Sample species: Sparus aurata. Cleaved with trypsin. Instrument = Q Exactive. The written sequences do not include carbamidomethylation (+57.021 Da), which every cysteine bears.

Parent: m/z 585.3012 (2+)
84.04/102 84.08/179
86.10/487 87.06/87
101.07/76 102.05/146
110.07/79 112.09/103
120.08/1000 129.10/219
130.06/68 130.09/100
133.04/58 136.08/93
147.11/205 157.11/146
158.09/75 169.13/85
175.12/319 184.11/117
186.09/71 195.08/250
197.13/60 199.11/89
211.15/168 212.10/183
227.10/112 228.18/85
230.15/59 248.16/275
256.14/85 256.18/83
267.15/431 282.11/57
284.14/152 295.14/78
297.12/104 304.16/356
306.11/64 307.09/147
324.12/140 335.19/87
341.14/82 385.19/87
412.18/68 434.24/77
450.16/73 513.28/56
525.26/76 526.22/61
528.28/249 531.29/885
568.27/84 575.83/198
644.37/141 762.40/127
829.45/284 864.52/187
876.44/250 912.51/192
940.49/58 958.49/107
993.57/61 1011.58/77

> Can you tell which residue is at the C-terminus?
Lysine, symbol K.

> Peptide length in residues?
Length: 10 residues.

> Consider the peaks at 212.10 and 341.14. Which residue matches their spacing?
They sit 129.04 apart, and that matches glutamate (E) (residue mass 129.04).

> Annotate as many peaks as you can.
- y4, 531.29
- immonium L/I, 86.10
- y7, 829.45
- y2, 248.16
- b2-NH3, 195.08
- y9++, 528.28
- y1-H2O, 129.10
- y1, 147.11
- b2, 212.10
- immonium K-NH3, 84.08
- immonium E, 102.05
- y5, 644.37
- b3-NH3, 324.12
- a2, 184.11
- y8, 958.49
- immonium E-H2O, 84.04
- y1-NH3, 130.09
- a1, 87.06
- PWT internal, 385.19
- b3, 341.14
- y3, 434.24
- PEGQI internal, 525.26
- immonium Q, 101.07
- PEGQ internal, 412.18
- b5, 526.22
- y2-H2O, 230.15
- y8-H2O, 940.49
- y4-H2O, 513.28

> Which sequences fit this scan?
- NPEGQIPWTK (confidence 99%)
Probable co-eluting peptide: RVPVLGLEER (2+), giving y1 175.12, b2 256.18, y2 304.16, b8 864.52, y8 912.51, b9 993.57, y9 1011.58